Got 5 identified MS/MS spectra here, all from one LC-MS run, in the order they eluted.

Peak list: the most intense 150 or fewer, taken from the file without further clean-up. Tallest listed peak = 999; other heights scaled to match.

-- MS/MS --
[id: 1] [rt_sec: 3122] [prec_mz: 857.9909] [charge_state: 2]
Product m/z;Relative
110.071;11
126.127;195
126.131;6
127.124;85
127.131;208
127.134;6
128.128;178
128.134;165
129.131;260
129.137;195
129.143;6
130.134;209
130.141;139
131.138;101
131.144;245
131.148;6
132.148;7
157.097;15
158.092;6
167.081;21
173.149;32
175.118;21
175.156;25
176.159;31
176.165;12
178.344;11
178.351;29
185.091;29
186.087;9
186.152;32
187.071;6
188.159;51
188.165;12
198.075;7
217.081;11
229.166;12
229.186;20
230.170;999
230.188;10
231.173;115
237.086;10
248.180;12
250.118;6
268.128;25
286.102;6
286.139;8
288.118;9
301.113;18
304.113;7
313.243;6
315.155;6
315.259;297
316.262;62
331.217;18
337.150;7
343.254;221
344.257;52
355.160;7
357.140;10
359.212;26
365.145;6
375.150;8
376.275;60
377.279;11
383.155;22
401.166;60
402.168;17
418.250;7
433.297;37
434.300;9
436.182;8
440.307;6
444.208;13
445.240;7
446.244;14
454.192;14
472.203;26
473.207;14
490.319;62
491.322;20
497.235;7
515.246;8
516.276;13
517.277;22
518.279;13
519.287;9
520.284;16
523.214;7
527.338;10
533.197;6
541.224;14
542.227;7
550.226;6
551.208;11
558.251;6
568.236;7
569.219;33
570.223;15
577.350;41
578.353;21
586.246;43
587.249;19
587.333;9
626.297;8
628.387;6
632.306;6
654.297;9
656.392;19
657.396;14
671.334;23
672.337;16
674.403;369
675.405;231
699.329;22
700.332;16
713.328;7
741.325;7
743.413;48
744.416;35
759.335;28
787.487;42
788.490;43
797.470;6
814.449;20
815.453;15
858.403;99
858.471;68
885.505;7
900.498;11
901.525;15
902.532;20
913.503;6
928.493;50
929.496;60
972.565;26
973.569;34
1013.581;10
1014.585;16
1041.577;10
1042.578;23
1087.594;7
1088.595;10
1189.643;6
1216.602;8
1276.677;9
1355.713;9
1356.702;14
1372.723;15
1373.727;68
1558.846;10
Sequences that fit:
1. [TMT6plex]-IPSTDANLPSGGK[TMT6plex] 99%
PTMs: a TMT 6/10/11-plex tag on the N-terminus and a TMT 6/10/11-plex tag on K13 | Chemical formula: C69[13C]8H129N17[15N]2O24 | Bond coverage: 12 of 12 | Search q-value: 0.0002 | Protein's organism: Homo sapiens | Precursor neutral mass: 1713.967 Da
Ion assignments:
126.127  reporter ion
126.131  reporter ion
127.124  reporter ion
127.131  reporter ion
127.134  reporter ion
128.128  reporter ion
128.134  reporter ion
129.131  reporter ion
129.137  reporter ion
129.143  reporter ion
130.134  reporter ion
130.141  reporter ion
131.138  reporter ion
131.144  reporter ion
131.148  reporter ion
132.148  reporter ion M+1
230.170  intact tag
231.173  intact tag M+1
268.128  internal PST-H2O
286.102  internal STD-H2O
286.139  internal PST
288.118  internal TDA
301.113  internal DAN
304.113  internal STD
315.259  a1
316.262  a1 M+1
343.254  b1
344.257  b1 M+1
375.150  internal STDA
376.275  y1
377.279  y1 M+1
401.166  internal PSTD
402.168  internal PSTD M+1
433.297  y2
434.300  y2 M+1
440.307  b2
472.203  internal PSTDA
473.207  internal PSTDA M+1
490.319  y3
491.322  y3 M+1
527.338  b3
577.350  y4
578.353  y4 M+1
586.246  internal PSTDAN
587.249  internal PSTDAN M+1
628.387  b4
656.392  y5-H2O
657.396  y5-H2O M+1
674.403  y5
675.405  y5 M+1
743.413  b5
744.416  b5 M+1
787.487  y6
814.449  b6
815.453  b6 M+1
900.498  a7
901.525  y7
928.493  b7
972.565  y8
1013.581  a8
1041.577  b8
1087.594  y9
1372.723  y12

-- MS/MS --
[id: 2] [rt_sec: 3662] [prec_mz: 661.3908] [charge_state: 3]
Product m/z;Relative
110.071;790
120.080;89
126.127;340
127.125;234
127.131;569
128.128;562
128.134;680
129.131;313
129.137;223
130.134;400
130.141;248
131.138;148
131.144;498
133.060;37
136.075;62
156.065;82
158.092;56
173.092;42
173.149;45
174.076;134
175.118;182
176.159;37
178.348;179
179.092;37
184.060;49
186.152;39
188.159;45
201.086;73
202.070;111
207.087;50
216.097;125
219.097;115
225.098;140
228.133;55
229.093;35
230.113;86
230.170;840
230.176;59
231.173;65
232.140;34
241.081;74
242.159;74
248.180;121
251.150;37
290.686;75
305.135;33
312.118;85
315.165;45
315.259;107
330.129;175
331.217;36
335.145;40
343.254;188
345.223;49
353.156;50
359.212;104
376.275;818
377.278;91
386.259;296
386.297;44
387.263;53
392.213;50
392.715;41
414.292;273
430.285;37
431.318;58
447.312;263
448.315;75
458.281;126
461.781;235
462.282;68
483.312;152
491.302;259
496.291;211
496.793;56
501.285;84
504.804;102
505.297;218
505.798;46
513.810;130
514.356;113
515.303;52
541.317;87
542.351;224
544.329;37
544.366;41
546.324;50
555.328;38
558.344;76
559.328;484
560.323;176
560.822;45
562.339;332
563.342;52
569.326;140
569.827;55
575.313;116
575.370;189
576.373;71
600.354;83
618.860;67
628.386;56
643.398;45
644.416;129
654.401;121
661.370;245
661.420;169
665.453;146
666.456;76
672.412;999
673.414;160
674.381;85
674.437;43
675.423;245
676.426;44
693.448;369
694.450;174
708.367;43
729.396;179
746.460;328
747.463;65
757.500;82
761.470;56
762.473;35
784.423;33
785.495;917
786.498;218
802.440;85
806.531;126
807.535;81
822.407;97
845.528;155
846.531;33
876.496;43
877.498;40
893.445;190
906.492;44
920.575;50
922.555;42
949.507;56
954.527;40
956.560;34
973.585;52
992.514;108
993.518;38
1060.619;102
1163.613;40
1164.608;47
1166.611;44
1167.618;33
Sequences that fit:
1. [TMT6plex]-EVTLIHSQVALADK[TMT6plex] 99%
PTMs: a TMT 6/10/11-plex tag on the N-terminus and a TMT 6/10/11-plex tag on K14 | Chemical formula: C83[13C]8H154N20[15N]2O26 | Bond coverage: 13 of 13 | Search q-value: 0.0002 | Protein's organism: Homo sapiens | Precursor neutral mass: 1981.151 Da
Ion assignments:
110.071  H immonium
126.127  reporter ion
127.125  reporter ion
127.131  reporter ion
128.128  reporter ion
128.134  reporter ion
129.131  reporter ion
129.137  reporter ion
130.134  reporter ion
130.141  reporter ion
131.138  reporter ion
131.144  reporter ion
207.087  internal HS-H2O
216.097  internal SQ
225.098  internal HS
228.133  internal QV
230.170  intact tag
231.173  intact tag M+1
251.150  internal IH
315.165  internal SQV
331.217  a1
335.145  internal HSQ-H2O
353.156  internal HSQ
359.212  b1
376.275  y1
377.278  y1 M+1
430.285  a2
458.281  b2
461.781  b6++
462.282  b6++ M+1
491.302  y2
496.291  b7-H2O++
496.793  b7-H2O++ M+1
505.297  b7++
505.798  b7++ M+1
541.317  b3-H2O
544.329  y3-H2O
559.328  b3
560.323  b8-H2O++
560.822  b8-H2O++ M+1
562.339  y3
563.342  y3 M+1
569.326  b8++
569.827  b8++ M+1
618.860  b9++
644.416  a4
654.401  b4-H2O
672.412  b4
673.414  b4 M+1
675.423  y4
676.426  y4 M+1
746.460  y5
747.463  y5 M+1
757.500  a5
785.495  b5
786.498  b5 M+1
845.528  y6
846.531  y6 M+1
922.555  b6
956.560  y7-NH3
973.585  y7
1060.619  y8

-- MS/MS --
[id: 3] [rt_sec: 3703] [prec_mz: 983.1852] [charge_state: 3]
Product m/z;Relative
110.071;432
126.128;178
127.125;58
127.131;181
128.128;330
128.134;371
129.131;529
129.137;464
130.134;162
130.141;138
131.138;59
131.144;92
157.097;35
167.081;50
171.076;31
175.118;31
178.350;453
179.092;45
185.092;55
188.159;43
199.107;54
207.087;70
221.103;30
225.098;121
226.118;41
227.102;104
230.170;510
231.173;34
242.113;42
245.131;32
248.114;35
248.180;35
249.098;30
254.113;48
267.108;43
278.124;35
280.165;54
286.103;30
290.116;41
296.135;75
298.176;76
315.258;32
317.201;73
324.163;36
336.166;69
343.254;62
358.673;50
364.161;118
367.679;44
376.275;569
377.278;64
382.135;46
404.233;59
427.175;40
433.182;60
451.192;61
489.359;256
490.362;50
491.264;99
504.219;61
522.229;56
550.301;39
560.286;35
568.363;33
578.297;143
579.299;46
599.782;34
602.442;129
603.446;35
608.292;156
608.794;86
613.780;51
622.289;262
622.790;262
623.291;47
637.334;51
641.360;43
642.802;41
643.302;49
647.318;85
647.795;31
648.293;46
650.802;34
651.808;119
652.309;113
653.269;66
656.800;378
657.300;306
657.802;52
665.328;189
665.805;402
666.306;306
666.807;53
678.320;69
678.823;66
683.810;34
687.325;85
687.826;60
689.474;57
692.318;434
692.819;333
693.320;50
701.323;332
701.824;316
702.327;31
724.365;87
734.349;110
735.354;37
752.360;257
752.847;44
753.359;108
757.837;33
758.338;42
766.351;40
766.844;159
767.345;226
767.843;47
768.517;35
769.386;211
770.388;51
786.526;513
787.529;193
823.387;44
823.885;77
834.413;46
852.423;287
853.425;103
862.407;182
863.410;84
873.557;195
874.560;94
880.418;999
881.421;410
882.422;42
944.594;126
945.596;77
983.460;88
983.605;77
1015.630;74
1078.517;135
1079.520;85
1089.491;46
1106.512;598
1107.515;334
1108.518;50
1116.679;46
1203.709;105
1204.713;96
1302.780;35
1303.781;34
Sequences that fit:
1. [TMT6plex]-SSSSSSQPEHSAMLVSTAASPSLIK[TMT6plex] 99%
PTMs: a TMT 6/10/11-plex tag on the N-terminus and a TMT 6/10/11-plex tag on K25 | Chemical formula: C119[13C]8H213N31[15N]2O44S | Bond coverage: 23 of 24 | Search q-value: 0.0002 | Protein's organism: Homo sapiens | Precursor neutral mass: 2946.534 Da
Ion assignments:
110.071  H immonium
126.128  reporter ion
127.125  reporter ion
127.131  reporter ion
128.128  reporter ion
128.134  reporter ion
129.131  reporter ion
129.137  reporter ion
130.134  reporter ion
130.141  reporter ion
131.138  reporter ion
131.144  reporter ion
157.097  internal SP-CO
167.081  internal SP-H2O
185.092  internal SP
199.107  internal PE-CO
207.087  internal HS-H2O
225.098  internal HS
226.118  internal QP
227.102  internal PE
230.170  intact tag
231.173  intact tag M+1
245.131  internal ML
249.098  internal EH-H2O
267.108  internal EH
278.124  internal HSA-H2O
280.165  internal PSL-H2O
290.116  internal SAM
296.135  internal HSA
298.176  internal PSL
317.201  b1
364.161  internal PEH
376.275  y1
377.278  y1 M+1
404.233  b2
427.175  internal HSAM
451.192  internal PEHS
489.359  y2
490.362  y2 M+1
491.264  b3
522.229  internal PEHSA
550.301  a4
560.286  b4-H2O
578.297  b4
579.299  b4 M+1
602.442  y3
603.446  y3 M+1
613.780  b10-NH3++
622.289  b10++
622.790  b10++ M+1
623.291  b10++ M+2
637.334  a5
647.318  b5-H2O
653.269  internal PEHSAM
656.800  b11-H2O++
657.300  b11-H2O++ M+1
657.802  b11-H2O++ M+2
665.328  b5
665.805  b11++
666.306  b11++ M+1
666.807  b11++ M+2
689.474  y4
692.318  b12-H2O++
692.819  b12-H2O++ M+1
693.320  b12-H2O++ M+2
701.323  b12++
701.824  b12++ M+1
702.327  b12++ M+2
724.365  a6
734.349  b6-H2O
735.354  b6-H2O M+1
752.360  b6
753.359  b6 M+1
757.837  b13-H2O++
758.338  b13-H2O++ M+1
766.844  b13++
767.345  b13++ M+1
767.843  b13++ M+2
768.517  y5-H2O
786.526  y5
787.529  y5 M+1
823.387  b14++
823.885  b14++ M+1
852.423  a7
853.425  a7 M+1
862.407  b7-H2O
863.410  b7-H2O M+1
873.557  y6
874.560  y6 M+1
880.418  b7
881.421  b7 M+1
882.422  b7 M+2
944.594  y7
945.596  y7 M+1
1015.630  y8
1078.517  a9
1079.520  a9 M+1
1089.491  b9-NH3
1106.512  b9
1107.515  b9 M+1
1108.518  b9 M+2
1116.679  y9
1203.709  y10
1204.713  y10 M+1
1302.780  y11
1303.781  y11 M+1

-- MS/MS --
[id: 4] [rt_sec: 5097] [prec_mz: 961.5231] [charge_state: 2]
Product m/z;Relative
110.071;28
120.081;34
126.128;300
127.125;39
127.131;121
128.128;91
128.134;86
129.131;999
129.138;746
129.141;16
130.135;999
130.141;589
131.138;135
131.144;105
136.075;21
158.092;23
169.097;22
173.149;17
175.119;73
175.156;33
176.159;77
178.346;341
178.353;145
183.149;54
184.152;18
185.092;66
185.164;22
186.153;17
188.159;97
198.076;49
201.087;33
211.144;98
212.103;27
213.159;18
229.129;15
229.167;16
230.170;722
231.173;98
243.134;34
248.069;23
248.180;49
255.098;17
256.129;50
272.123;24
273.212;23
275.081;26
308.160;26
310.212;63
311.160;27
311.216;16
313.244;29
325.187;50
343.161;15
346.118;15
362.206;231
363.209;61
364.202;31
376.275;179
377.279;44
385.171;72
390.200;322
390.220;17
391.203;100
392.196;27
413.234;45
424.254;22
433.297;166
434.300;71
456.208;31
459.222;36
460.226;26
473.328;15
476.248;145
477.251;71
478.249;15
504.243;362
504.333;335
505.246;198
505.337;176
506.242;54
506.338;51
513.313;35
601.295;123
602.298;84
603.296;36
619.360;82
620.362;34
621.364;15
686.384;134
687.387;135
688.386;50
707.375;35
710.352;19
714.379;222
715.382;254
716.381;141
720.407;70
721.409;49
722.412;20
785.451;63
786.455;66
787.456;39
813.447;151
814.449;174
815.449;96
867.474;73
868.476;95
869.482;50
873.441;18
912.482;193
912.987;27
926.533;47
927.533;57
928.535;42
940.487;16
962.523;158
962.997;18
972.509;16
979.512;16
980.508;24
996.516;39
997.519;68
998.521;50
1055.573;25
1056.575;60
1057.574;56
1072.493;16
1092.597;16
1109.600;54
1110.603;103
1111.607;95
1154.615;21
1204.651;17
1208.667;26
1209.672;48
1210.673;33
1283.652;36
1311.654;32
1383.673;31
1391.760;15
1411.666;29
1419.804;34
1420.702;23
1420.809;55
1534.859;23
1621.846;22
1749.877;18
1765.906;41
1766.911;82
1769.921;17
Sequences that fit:
1. [TMT6plex]-C[Carbamidomethyl]NPLVLEFTDAGK[TMT6plex] 99%
PTMs: a TMT 6/10/11-plex tag on the N-terminus, carbamidomethylation on C1 and a TMT 6/10/11-plex tag on K13 | Chemical formula: C80[13C]8H142N18[15N]2O25S | Bond coverage: 12 of 12 | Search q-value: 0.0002 | Precursor neutral mass: 1921.032 Da
Ion assignments:
120.081  F immonium
126.128  reporter ion
127.125  reporter ion
127.131  reporter ion
128.128  reporter ion
128.134  reporter ion
129.131  reporter ion
129.138  reporter ion
129.141  reporter ion
130.135  reporter ion
130.141  reporter ion
131.138  reporter ion
131.144  reporter ion
230.170  intact tag
231.173  intact tag M+1
310.212  internal PLV
311.216  internal PLV M+1
325.187  internal NPL
362.206  a1
363.209  a1 M+1
376.275  y1
377.279  y1 M+1
390.200  b1
391.203  b1 M+1
424.254  internal NPLV
433.297  y2
434.300  y2 M+1
476.248  a2
477.251  a2 M+1
504.243  b2
504.333  y3
505.246  b2 M+1
505.337  y3 M+1
506.338  y3 M+2
601.295  b3
602.298  b3 M+1
603.296  b3 M+2
619.360  y4
620.362  y4 M+1
621.364  y4 M+2
686.384  a4
714.379  b4
720.407  y5
721.409  y5 M+1
722.412  y5 M+2
785.451  a5
813.447  b5
867.474  y6
926.533  b6
996.516  y7
1055.573  b7
1109.600  y8
1208.667  y9

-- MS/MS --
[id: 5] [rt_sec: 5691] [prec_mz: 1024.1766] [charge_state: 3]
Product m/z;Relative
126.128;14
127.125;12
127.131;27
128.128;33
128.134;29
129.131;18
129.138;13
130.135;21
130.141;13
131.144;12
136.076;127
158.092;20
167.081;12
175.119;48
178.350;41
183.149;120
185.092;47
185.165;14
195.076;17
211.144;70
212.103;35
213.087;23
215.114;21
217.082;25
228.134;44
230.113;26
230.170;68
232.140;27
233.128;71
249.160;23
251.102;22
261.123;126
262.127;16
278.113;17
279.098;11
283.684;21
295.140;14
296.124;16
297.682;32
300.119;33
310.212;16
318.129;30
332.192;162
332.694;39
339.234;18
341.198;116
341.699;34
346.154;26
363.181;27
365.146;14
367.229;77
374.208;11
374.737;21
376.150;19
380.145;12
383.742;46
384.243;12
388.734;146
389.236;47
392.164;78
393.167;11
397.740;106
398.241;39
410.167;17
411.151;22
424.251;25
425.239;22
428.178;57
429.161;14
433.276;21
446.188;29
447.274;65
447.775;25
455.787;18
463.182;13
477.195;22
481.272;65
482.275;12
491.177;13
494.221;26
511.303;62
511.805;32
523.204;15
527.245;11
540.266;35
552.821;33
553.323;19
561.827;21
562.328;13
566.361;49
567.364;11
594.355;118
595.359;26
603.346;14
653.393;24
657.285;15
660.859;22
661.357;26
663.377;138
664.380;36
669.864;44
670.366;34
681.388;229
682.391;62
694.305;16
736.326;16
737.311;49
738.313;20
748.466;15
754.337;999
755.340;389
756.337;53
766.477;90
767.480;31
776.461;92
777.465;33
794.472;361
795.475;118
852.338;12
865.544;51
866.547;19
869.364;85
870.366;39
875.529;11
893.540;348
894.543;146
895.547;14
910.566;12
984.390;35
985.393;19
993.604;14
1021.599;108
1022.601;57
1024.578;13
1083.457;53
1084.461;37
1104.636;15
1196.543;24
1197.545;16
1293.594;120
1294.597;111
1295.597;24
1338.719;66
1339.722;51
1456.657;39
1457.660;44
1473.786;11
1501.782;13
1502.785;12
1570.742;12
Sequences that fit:
1. [TMT6plex]-HGGLSLVQTTDYIYPIVDDPYMMGR 99%
PTMs: a TMT 6/10/11-plex tag on the N-terminus | Chemical formula: C135[13C]4H213N32[15N]O41S2 | Bond coverage: 23 of 24 | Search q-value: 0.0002 | Precursor neutral mass: 3069.508 Da
Ion assignments:
126.128  reporter ion
127.125  reporter ion
127.131  reporter ion
128.128  reporter ion
128.134  reporter ion
129.131  reporter ion
129.138  reporter ion
130.135  reporter ion
130.141  reporter ion
131.144  reporter ion
136.076  Y immonium
158.092  y1-NH3
175.119  y1
183.149  internal PI-CO
185.092  internal DP-CO
211.144  internal PI
212.103  internal QT-H2O
213.087  internal DP
215.114  y2-NH3
217.082  internal TD
228.134  internal VQ
230.113  internal QT
230.170  intact tag
232.140  y2
233.128  internal YP-CO
251.102  internal DY-CO
261.123  internal YP
262.127  internal YP M+1
279.098  internal DY
297.682  b4++
300.119  internal TTD-H2O
310.212  internal PIV
318.129  internal TTD
332.192  b5-H2O++
332.694  b5-H2O++ M+1
339.234  a1
341.198  b5++
341.699  b5++ M+1
346.154  y3-NH3
363.181  y3
367.229  b1
374.208  internal IYP
376.150  internal DPY
380.145  internal TDY
388.734  b6-H2O++
389.236  b6-H2O++ M+1
392.164  internal PYM
393.167  internal PYM M+1
397.740  b6++
398.241  b6++ M+1
424.251  b2
425.239  internal PIVD
446.188  internal QTTD
447.274  b7++
447.775  b7++ M+1
477.195  y4-NH3
481.272  b3
482.275  b3 M+1
491.177  internal DDPY
494.221  y4
511.303  b8++
511.805  b8++ M+1
523.204  internal PYMM
540.266  internal PIVDD
552.821  b9-H2O++
553.323  b9-H2O++ M+1
561.827  b9++
562.328  b9++ M+1
566.361  a4
567.364  a4 M+1
594.355  b4
595.359  b4 M+1
603.346  b10-H2O++
653.393  a5
657.285  y5
660.859  b11-H2O++
661.357  b11-NH3++
663.377  b5-H2O
664.380  b5-H2O M+1
669.864  b11++
670.366  b11++ M+1
681.388  b5
682.391  b5 M+1
737.311  y6-NH3
738.313  y6-NH3 M+1
754.337  y6
755.340  y6 M+1
756.337  y6 M+2
766.477  a6
767.480  a6 M+1
776.461  b6-H2O
777.465  b6-H2O M+1
794.472  b6
795.475  b6 M+1
852.338  y7-NH3
865.544  a7
866.547  a7 M+1
869.364  y7
870.366  y7 M+1
875.529  b7-H2O
893.540  b7
894.543  b7 M+1
895.547  b7 M+2
984.390  y8
985.393  y8 M+1
993.604  a8
1021.599  b8
1022.601  b8 M+1
1083.457  y9
1084.461  y9 M+1
1104.636  b9-H2O
1196.543  y10
1197.545  y10 M+1
1293.594  y11
1294.597  y11 M+1
1295.597  y11 M+2
1338.719  b11
1339.722  b11 M+1
1456.657  y12
1457.660  y12 M+1
1473.786  a12
1501.782  b12
1502.785  b12 M+1

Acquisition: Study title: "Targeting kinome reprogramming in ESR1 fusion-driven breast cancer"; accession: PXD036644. The study covers Homo sapiens and Mus musculus. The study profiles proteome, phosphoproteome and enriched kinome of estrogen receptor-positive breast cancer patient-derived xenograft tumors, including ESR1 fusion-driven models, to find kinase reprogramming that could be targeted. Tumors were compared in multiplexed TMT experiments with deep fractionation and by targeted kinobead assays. Cryo-pulverized tumors lysed in 8M urea, LysC/trypsin digested, TMT11 labelled, high-pH RP fractionated (96 to 25 fractions); Fe-NTA phosphopeptide enrichment; Easy-nLC 1200 with Orbitrap Fusion Lumos, HCD. The peptides come from proteins digested with trypsin. The data were collected using HCD fragmentation.